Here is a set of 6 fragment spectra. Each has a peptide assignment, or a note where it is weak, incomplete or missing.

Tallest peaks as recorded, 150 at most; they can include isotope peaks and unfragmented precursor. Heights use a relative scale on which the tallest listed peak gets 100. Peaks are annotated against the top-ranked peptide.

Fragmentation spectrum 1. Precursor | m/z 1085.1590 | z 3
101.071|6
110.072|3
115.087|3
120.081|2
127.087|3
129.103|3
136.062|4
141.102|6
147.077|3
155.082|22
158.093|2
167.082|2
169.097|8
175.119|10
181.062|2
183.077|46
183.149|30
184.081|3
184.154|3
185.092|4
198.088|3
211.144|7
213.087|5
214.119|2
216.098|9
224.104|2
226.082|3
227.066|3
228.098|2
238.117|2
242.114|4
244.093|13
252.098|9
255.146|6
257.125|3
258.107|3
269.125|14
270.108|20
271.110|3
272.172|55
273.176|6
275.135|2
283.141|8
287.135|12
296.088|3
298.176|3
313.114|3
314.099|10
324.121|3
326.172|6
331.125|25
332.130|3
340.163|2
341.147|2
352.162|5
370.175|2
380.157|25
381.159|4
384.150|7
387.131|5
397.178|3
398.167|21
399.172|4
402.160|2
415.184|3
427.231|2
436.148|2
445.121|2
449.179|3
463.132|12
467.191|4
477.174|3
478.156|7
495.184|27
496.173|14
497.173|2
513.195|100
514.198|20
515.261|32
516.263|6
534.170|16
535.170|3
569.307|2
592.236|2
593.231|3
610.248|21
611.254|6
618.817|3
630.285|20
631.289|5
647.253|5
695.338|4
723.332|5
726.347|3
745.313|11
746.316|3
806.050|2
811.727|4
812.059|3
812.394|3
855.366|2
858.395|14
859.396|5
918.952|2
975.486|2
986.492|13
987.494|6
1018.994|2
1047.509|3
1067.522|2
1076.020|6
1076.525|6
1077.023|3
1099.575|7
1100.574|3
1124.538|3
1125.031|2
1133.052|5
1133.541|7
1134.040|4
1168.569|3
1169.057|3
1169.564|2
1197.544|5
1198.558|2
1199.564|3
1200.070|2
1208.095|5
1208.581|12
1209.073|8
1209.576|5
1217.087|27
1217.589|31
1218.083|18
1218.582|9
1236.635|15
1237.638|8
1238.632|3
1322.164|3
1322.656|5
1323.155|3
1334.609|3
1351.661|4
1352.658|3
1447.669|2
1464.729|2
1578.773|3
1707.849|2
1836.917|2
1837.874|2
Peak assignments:
ion	m/z
b(5)-H3PO4	513.195
y(2)	272.172
b(2)-H3PO4	183.077
y(4)	515.261
y(22)^2 isotope	1217.589
int. PI-CO	183.149
y(22)^2	1217.087
int. SQD	331.125
b(6)-H3PO4	610.248
b(4)-H3PO4	398.167
b(5)-H3PO4 isotope	514.198
y(5)	630.285
b(3)-H3PO4	270.108
y(22)^2 2nd isotope	1218.083
y(10)	1236.635
int. ASQ-H2O	269.125
y(7)	858.395
int. QD	244.093
y(8)	986.492
int. ASQ	287.135
y(22)-NH3^2	1208.581
y(6)	745.313
y(1)	175.119
int. SQ	216.098
y(22)^2 3rd isotope	1218.582
int. PA	169.097
y(22)-NH3^2 isotope	1209.073
y(10) isotope	1237.638
int. PAN	283.141
y(9)	1099.575
int. PI	211.144
int. PA-CO	141.102
y(2)-NH3	255.146
int. DPI	326.172
y(4) isotope	516.263
y(2) isotope	273.176
y(19)^2	1076.020
imm Q	101.071
b(6)-H3PO4 isotope	611.254
y(8) isotope	987.494
y(19)^2 isotope	1076.525
b(7)-H3PO4	723.332
y(22)-NH3^2 2nd isotope	1209.576
y(24)^2 isotope	1322.656
int. DP	213.087
y(20)^2	1133.052
y(5) isotope	631.289
y(7) isotope	859.396
y(11)	1351.661
int. DP-CO	185.092
b(4)-H3PO4 isotope	399.172
int. SQ-H2O	198.088
b(2)-H3PO4 isotope	184.081
y(9) isotope	1100.574
y(6) isotope	746.316
y(24)^2 2nd isotope	1323.155
imm H	110.072
int. SQD-H2O	313.114
y(19)^2 2nd isotope	1077.023
y(24)^2	1322.164
y(21)^2	1168.569
int. PI-CO isotope	184.154
int. SQD isotope	332.130
y(18)^2	1047.509
y(11) isotope	1352.658
b(3)-H3PO4 isotope	271.110
y(10) 2nd isotope	1238.632
y(20)-NH3^2	1124.538
y(10)^2	618.817
int. ASQD	402.160
y(20)-NH3^2 isotope	1125.031
int. QDP	341.147
y(16)^2	975.486
y(17)^2	1018.994
int. PANG	340.163
y(1)-NH3	158.093
Candidate sequences:
1. [+42.0106]-S[+79.9663]ASQDPIPANGGSIEENLDHLKLDDNEPR, about even
2. [+42.0106]-SAS[+79.9663]QDPIPANGGSIEENLDHLKLDDNEPR, about even
Protein match: KH domain RNA-binding protein (NCU06251, U9W326)

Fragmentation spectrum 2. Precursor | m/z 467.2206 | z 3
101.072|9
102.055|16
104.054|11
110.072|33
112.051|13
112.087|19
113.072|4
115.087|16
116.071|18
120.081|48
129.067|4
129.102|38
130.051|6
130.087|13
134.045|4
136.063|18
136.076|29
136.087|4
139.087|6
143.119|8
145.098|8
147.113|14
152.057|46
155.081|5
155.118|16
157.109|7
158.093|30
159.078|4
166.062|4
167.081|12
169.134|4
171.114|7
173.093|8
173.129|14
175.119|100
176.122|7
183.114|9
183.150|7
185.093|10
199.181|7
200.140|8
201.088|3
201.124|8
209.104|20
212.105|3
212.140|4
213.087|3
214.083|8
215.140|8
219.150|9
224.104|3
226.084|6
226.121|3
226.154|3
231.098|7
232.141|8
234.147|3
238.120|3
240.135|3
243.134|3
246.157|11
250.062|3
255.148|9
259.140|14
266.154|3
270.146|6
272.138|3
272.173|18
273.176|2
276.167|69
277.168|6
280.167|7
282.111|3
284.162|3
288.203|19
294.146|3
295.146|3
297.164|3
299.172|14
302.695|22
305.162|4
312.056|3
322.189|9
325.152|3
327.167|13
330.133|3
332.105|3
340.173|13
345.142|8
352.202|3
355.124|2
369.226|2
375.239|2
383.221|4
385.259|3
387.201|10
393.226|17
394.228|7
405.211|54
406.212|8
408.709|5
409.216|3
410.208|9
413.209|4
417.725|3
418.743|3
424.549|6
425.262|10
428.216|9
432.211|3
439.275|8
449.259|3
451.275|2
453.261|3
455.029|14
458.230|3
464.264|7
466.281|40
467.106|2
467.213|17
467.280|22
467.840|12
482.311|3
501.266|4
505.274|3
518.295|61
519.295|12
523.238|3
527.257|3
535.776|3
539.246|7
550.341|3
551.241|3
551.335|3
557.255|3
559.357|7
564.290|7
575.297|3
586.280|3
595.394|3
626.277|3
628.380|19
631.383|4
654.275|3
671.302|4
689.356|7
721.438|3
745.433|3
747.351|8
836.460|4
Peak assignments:
ion	m/z
y(1)	175.119
y(2)	276.167
y(4)	518.295
y(3)	405.211
y(1)-NH3	158.093
imm R-NH3	112.087
imm E	102.055
y(2)-NH3	259.140
b(4)-H3PO4	327.167
y(4) isotope	519.295
y(3)-H2O	387.201
b(5)-H3PO4	428.216
int. TEN	345.142
y(3) isotope	406.212
b(3)-H3PO4	214.083
y(1)-H2O	157.109
y(1) isotope	176.122
y(2) isotope	277.168
b(7)-H3PO4	671.302
y(4)-NH3	501.266
y(5)	631.383
y(6)	745.433
b(6)-H3PO4	557.255
b(3)	312.056
int. ITEN	458.230
Candidate sequences:
1. SGS[+79.9663]ITENIIETR, about even
2. SGSIT[+79.9663]ENIIETR, less likely
3. S[+79.9663]GSITENIIETR, less likely
Protein match: DUF21 and CBS domain-containing protein (NCU04814, Q7S6M1)

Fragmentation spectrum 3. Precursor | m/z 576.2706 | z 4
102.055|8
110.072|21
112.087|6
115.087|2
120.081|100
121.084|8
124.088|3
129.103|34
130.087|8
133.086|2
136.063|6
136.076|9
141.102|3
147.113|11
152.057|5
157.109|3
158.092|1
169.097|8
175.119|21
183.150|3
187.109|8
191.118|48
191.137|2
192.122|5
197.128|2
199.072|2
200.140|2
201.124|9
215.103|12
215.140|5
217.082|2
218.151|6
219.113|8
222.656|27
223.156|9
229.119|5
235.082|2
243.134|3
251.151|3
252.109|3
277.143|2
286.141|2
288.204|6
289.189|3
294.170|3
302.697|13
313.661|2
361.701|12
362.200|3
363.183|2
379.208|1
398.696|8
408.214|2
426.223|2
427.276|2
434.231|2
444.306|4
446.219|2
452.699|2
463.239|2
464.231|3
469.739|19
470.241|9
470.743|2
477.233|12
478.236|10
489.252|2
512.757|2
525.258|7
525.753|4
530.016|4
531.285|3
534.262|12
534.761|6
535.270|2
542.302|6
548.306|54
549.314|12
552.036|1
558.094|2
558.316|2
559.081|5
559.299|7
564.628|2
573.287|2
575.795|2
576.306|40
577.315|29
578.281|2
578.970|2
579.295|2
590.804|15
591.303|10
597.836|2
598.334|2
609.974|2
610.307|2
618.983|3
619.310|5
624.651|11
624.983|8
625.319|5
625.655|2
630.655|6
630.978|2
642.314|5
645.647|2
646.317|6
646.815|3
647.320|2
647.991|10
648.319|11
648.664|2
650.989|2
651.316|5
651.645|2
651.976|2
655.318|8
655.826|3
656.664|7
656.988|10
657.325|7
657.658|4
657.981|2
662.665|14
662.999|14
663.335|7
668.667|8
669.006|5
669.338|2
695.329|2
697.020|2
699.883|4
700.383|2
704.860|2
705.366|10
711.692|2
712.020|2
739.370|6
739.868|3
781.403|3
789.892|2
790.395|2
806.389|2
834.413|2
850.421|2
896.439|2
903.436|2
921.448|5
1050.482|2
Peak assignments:
ion	m/z
imm F	120.081
a(2)	191.118
y(3)^2	222.656
y(1)	175.119
imm H	110.072
y(7)^2	469.739
y(9)^2	590.804
y(5)^2	361.701
y(8)^2	534.262
y(5)-NH3	705.366
y(9)^2 isotope	591.303
imm Y	136.076
y(7)^2 isotope	470.241
int. VE-CO	201.124
y(3)^2 isotope	223.156
b(2)	219.113
b(7)-H3PO4^2	398.696
imm F isotope	121.084
imm E	102.055
y(10)^2	655.318
y(8)-H2O^2	525.258
y(10)-H2O^2	646.317
y(8)^2 isotope	534.761
imm R-NH3	112.087
y(12)-H3PO4^2	739.370
y(2)	288.204
y(4)-NH3	542.302
int. VE	229.119
a(2) isotope	192.122
y(7)-NH3	921.448
int. EI-CO	215.140
y(8)-NH3^2	525.753
y(3)	444.306
int. HR	294.170
int. EI	243.134
y(5)^2 isotope	362.200
y(1)-H2O	157.109
int. NH	252.109
y(10)-H2O^2 isotope	646.815
y(12)-H3PO4^2 isotope	739.868
y(11)^2	704.860
y(8)-NH3	1050.482
y(13)-H3PO4^2 isotope	790.395
y(13)-H3PO4^2	789.892
y(7)^2 2nd isotope	470.743
y(6)-NH3	834.413
y(10)-H2O^2 2nd isotope	647.320
b(9)-H3PO4^2	512.757
int. ES	217.082
y(3)-NH3	427.276
b(5)^2	313.661
int. ES-H2O	199.072
y(6)^2	426.223
y(16)^3	695.329
int. NHR	408.214
y(1)-NH3	158.092
Candidate sequences:
1. AFNHRTS[+79.9663]VEIESEYDRLR, highly likely
2. AFNHRT[+79.9663]SVEIESEYDRLR, less likely
PTMs: phosphorylation on S7 | Formula: C95H149N30O35P | Error: -0.3 ppm | Bonds covered: 12 of 17 | Protein match: Smr domain-containing protein (NCU00303, Q7RZR1)

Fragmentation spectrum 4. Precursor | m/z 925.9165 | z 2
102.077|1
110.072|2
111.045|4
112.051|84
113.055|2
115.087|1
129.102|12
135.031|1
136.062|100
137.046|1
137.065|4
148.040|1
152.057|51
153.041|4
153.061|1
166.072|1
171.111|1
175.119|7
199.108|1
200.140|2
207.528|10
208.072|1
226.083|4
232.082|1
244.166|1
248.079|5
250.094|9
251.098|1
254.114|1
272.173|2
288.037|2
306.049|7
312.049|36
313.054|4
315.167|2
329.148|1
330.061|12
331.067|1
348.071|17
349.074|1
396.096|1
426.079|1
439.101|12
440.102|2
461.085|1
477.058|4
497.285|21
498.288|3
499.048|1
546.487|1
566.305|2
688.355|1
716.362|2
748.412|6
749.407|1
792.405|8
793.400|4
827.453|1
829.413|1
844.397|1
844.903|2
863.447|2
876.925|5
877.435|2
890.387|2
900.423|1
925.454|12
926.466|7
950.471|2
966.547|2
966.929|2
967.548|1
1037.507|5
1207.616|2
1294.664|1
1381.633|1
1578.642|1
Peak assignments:
ion	m/z
y(4)	497.285
y(7)-H3PO4	792.405
y(1)	175.119
prec-H3PO4^2	876.925
y(10)-H3PO4	1037.507
y(4) isotope	498.288
y(9)-H3PO4	950.471
y(8)-H3PO4	863.447
b(2)	200.140
y(5)-H3PO4	566.305
b(3)	315.167
y(7)	890.387
b(8)	716.362
y(12)-H3PO4	1207.616
Candidate sequences:
1. AKDGSSGLSSAPES[+79.9663]PPQR, highly likely
PTMs: phosphorylation on S14 | Formula: C72H120N23O32P | Error: -1.2 ppm | Bonds covered: 6 of 17 | Protein match: Uncharacterized protein (NCU00388, Q7RYS2)

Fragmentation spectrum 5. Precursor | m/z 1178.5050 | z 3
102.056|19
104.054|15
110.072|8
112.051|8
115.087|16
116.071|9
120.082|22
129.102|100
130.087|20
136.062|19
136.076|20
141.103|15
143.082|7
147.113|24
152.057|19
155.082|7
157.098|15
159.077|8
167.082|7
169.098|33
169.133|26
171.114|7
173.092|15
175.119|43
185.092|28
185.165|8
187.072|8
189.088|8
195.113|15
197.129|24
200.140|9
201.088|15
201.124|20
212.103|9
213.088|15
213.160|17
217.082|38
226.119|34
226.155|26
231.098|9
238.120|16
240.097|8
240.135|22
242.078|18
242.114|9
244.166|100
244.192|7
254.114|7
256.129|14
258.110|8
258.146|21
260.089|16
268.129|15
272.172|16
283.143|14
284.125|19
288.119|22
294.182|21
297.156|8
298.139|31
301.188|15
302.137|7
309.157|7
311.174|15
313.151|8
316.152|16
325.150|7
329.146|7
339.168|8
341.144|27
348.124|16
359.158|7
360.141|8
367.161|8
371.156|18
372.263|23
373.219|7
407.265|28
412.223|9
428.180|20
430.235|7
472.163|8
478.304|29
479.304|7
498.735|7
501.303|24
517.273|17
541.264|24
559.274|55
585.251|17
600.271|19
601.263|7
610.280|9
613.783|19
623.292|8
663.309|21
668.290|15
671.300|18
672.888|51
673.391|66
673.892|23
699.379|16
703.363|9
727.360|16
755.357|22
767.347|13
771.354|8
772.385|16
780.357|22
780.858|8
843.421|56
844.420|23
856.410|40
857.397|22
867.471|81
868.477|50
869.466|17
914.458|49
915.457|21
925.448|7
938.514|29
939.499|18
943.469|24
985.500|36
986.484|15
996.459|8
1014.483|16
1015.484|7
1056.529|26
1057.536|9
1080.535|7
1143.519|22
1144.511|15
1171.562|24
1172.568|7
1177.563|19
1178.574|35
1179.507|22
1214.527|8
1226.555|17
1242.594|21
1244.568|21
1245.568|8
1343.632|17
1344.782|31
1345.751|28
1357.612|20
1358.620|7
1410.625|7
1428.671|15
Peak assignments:
ion	m/z
y(2)	244.166
y(1)-H2O	129.102
y(8)-H3PO4	843.421
b(5)	559.274
y(9)-H3PO4	914.458
b(8)	856.410
y(10)-H3PO4	985.500
int. EPA	298.139
y(11)-H3PO4	1056.529
y(2)-H2O	226.155
y(1)	147.113
b(5)-H2O	541.264
y(12)-H3PO4	1171.562
y(4)	501.303
y(8)-H3PO4 isotope	844.420
y(3)	372.263
b(11)	1143.519
int. AES	288.119
b(15)^2	780.357
b(12)	1244.568
y(13)-H3PO4	1242.594
y(9)-H3PO4 isotope	915.457
y(1)-NH3	130.087
int. ATE-H2O	284.125
b(12)-H2O^2	613.783
imm E	102.056
b(12)-H2O	1226.555
int. PAESAE	585.251
b(13)	1343.632
b(10)	1014.483
int. TVD	316.152
b(7)	727.360
int. DTM	348.124
y(7)-H3PO4	772.385
a(10)	986.484
imm M	104.054
b(3)	301.188
y(15)-H3PO4	1428.671
y(6)	703.363
b(2)	200.140
b(4)-H2O	412.223
y(11)-H3PO4 isotope	1057.536
int. ADA	258.110
b(10)-H2O	996.459
int. TEE	360.141
b(12) isotope	1245.568
b(15)-H2O^2	771.354
b(15)^2 isotope	780.858
int. AESA	359.158
int. ADAA	329.146
b(4)	430.235
b(10)-H2O^2	498.735
y(12)-H3PO4 isotope	1172.568
int. ATE	302.137
b(10) isotope	1015.484
Candidate sequences:
1. KATEEPAESAETVDTMDTTADADAAAAS[+79.9663]SDEKPK, highly likely
PTMs: phosphorylation on S28 | Formula: C139H226N37O66PS | Error: +0.2 ppm | Bonds covered: 16 of 33 | Protein match: RNA-binding protein (NCU04273, Q1K795)

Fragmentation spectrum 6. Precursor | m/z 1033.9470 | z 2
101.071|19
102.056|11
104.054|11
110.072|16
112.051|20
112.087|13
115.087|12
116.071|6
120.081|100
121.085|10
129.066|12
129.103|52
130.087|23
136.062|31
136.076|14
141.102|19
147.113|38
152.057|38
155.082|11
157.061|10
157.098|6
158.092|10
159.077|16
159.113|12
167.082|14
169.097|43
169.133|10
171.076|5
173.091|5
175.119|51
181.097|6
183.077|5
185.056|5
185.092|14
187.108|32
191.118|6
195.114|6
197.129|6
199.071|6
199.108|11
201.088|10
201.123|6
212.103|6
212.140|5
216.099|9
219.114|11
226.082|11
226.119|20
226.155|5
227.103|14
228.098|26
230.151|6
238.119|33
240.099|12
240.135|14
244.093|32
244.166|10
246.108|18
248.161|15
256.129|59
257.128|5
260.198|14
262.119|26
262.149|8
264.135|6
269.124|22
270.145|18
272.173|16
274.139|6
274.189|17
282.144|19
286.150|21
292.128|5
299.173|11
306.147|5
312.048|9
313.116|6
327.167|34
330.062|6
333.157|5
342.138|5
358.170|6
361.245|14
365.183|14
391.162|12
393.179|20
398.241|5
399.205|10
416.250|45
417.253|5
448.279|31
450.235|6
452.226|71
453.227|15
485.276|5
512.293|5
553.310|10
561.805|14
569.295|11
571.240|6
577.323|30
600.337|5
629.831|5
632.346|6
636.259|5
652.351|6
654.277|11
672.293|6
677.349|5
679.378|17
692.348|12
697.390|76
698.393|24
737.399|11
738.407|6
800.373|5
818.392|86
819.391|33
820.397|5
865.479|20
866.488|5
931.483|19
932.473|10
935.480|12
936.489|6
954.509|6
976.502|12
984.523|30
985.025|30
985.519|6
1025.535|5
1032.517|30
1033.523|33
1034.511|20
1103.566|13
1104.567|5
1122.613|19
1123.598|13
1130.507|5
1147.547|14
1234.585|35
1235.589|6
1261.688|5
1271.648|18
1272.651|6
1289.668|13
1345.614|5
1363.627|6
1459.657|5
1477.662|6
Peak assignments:
ion	m/z
imm F	120.081
y(8)-H3PO4	818.392
b(3)-H2O	256.129
y(1)-H2O	129.103
b(2)-H2O	169.097
y(1)	147.113
y(12)-H3PO4	1234.585
b(4)-H2O	327.167
y(8)-H3PO4 isotope	819.391
b(2)	187.108
y(4)	448.279
y(5)	577.323
int. SSA-H2O	228.098
y(1)-NH3	130.087
int. SSAF	393.179
y(9)-H3PO4	931.483
int. SSA	246.108
y(11)-H3PO4	1147.547
y(2)	260.198
y(3)	361.245
a(2)	159.113
int. FNE	391.162
y(6)	692.348
imm E	102.056
imm F isotope	121.085
b(3)	274.139
y(12)-H3PO4 isotope	1235.589
y(13)-H3PO4	1363.627
y(14)-H3PO4	1477.662
y(10)	1130.507
int. SAF	306.147
int. AFN	333.157
y(8)-H3PO4 2nd isotope	820.397
Candidate sequences:
1. VSSAFNESDTLGS[+79.9663]DESTLK, almost certain
PTMs: phosphorylation on S13 | Formula: C82H132N21O39P | Error: +3.2 ppm | Bonds covered: 9 of 18 | Protein match: mitogen-activated protein kinase (mik-1, V5ILP2)

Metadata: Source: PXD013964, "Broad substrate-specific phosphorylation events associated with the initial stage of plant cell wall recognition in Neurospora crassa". Origin (species): Neurospora crassa. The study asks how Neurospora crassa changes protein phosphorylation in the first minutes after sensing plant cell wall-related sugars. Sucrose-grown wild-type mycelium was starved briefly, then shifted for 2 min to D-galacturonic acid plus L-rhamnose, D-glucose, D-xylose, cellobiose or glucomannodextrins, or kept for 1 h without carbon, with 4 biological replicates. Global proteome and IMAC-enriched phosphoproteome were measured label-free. Mycelia lysed, reduced, alkylated, trypsin digested, C18 desalted; 200 µg peptides enriched for phosphopeptides by Fe3+-NTA IMAC; label-free LC-MS/MS on Q Exactive (HF) for global and phospho-proteome. The proteins were cleaved with trypsin.